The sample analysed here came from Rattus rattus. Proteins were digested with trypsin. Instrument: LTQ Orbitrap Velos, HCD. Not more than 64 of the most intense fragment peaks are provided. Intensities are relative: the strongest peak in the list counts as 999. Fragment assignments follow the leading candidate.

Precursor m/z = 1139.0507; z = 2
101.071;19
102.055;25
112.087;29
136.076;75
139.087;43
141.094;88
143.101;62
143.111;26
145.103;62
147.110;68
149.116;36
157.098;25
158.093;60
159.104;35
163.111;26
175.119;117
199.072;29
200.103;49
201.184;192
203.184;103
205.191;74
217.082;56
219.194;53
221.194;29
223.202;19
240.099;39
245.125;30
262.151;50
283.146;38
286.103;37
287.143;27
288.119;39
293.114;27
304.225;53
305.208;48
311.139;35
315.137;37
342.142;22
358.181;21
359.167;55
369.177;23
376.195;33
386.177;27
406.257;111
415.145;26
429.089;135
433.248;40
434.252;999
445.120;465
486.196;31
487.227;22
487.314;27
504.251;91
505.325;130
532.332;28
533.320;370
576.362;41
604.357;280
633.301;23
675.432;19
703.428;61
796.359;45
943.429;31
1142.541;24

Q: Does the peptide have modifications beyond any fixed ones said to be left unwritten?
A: Yes, the peptide carries an iTRAQ 8-plex tag on the N-terminus.

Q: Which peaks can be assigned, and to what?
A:
y1	175.119
y2	262.151
y3	376.195
y4	504.251
y5	633.301
y6	796.359
y7	943.429
y9	1142.541
b1	434.252
b2	533.320
b3	604.357
b4	703.428
y1-NH3	158.093
y2-NH3	245.125
y3-H2O	358.181
y3-NH3	359.167
y4-NH3	487.227
a1	406.257
a2	505.325
a3	576.362
a4	675.432
int(SE-H2O)	199.072
int(AQ)	200.103
int(SE)	217.082
int(FY-CO)	283.146
int(SEA)	288.119
int(YE)	293.114
int(FY)	311.139
immonium Q	101.071
immonium E	102.055
immonium R-NH3	112.087
immonium Y	136.076
intact tag	305.208

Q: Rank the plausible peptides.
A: [+304.2054]-EVAVSESEAQFYEQNSR
Probability: 99%
Alternatives: none